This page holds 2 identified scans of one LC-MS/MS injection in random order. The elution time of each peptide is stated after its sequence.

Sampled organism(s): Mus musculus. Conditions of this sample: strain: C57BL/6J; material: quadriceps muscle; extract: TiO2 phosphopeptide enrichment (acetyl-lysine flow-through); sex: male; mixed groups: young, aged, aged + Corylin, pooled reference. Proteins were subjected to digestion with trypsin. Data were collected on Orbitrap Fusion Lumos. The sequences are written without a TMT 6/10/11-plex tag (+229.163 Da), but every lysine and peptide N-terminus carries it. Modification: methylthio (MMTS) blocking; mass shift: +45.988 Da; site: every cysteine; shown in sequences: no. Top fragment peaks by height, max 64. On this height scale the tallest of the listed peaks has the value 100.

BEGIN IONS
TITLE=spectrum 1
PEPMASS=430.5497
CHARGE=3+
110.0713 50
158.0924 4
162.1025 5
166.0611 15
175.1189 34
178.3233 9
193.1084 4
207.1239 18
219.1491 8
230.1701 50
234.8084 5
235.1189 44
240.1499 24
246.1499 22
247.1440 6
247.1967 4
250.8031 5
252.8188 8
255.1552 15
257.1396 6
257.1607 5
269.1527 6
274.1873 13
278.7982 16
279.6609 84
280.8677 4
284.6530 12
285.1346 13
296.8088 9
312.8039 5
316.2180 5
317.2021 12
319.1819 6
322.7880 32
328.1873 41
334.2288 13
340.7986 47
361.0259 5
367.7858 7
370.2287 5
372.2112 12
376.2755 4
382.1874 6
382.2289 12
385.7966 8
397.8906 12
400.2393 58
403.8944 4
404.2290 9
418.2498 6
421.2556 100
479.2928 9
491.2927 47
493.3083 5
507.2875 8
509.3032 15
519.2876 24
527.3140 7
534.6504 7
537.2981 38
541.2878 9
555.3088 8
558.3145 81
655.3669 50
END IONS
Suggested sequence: ST[Phospho]HPHFVR
Confidence: good
Close rivals: none
Fragment matches: y3 at 421.26, y4^2 at 279.66, y4 at 558.31, b2-H3PO4 at 400.24, imm. H at 110.07, y5 at 655.37, cleaved tag at 230.17, int(HP) at 235.12, y5^2 at 328.19, b3-H3PO4 at 537.30, y1 at 175.12, int(HP-CO) at 207.12, y2 at 274.19, int(HF) at 285.13, b1 at 317.20, prec-H3PO4^3 at 397.89, y3-NH3 at 404.23, y4-NH3 at 541.29, int(FV-CO) at 219.15, int(HF-CO) at 257.14, int(FV) at 247.14, b3-H3PO4^2 at 269.15, int(PHF) at 382.19, y2-NH3 at 257.16, y1-NH3 at 158.09
tR = 18.8 min

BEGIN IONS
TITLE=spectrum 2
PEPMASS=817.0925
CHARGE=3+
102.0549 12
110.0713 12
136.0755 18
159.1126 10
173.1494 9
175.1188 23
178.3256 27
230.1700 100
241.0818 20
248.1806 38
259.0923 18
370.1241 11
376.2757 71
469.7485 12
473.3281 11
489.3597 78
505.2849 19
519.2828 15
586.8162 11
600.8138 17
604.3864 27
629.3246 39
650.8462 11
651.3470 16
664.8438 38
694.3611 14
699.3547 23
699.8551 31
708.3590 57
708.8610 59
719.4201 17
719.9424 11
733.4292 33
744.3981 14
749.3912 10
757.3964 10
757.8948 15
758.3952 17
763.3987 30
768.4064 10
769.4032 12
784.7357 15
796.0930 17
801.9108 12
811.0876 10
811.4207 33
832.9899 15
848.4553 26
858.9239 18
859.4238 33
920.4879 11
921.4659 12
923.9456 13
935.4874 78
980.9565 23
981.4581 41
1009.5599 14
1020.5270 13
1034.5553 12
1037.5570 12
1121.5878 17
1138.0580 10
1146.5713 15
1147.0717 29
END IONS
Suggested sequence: SQRYSSVYGASVSDEDLK
Confidence: firm
Close rivals: none
Fragment matches: cleaved tag at 230.17, y6 at 935.49, y2 at 489.36, y1 at 376.28, b11^2 13C at 708.86, b11^2 at 708.36, b16^2 13C at 981.46, b9^2 at 629.32, b10^2 at 664.84, y4 at 733.43, b14^2 13C at 859.42, prec-NH3^3 at 811.42, b11-H2O^2 13C at 699.86, y3 at 604.39, y5 at 848.46, b16^2 at 980.96, b11-H2O^2 at 699.35, b14^2 at 858.92, imm. Y at 136.08, y8 at 1121.59, b12^2 13C at 758.40, b8^2 at 600.81, b7^2 at 519.28, b12^2 at 757.89, a7 at 1009.56, b7-NH3 at 1020.53, y7 at 1034.56, imm. E at 102.05, b6-NH3 at 921.47, b7 at 1037.56, b6^2 at 469.75, prec-H2O^3 at 811.09
tR = 44.4 min